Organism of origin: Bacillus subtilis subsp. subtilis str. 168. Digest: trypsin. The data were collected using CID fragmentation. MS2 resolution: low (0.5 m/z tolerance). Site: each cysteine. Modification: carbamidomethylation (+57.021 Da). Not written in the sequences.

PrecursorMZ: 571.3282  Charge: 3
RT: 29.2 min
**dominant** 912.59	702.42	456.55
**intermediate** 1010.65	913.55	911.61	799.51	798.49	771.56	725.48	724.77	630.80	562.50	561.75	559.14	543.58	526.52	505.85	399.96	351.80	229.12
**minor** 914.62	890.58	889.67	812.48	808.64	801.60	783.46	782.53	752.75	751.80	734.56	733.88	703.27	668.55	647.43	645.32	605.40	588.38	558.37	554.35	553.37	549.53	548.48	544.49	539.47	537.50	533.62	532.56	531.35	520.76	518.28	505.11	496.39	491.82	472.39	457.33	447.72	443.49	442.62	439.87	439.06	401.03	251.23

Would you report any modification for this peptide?
Negative.

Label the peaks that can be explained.
548.48 y5 | 605.40 y6 | 702.42 y7 | 351.80 y7(2+) | 801.60 y8 | 771.56 y15(2+) | 472.39 b5 | 812.48 b8 | 911.61 b9 | 456.55 b9(2+) | 1010.65 b10 | 505.85 b10(2+) | 733.88 b15(2+) | 229.12 y2-NH3 | 531.35 y5-NH3 | 588.38 y6-NH3 | 703.27 y7 isotope

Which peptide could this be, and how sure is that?
VADSVRAIVVPGSQSVK (98%)

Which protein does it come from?
3-isopropylmalate dehydratase large subunit (leuC, P80858), residues 367 to 383.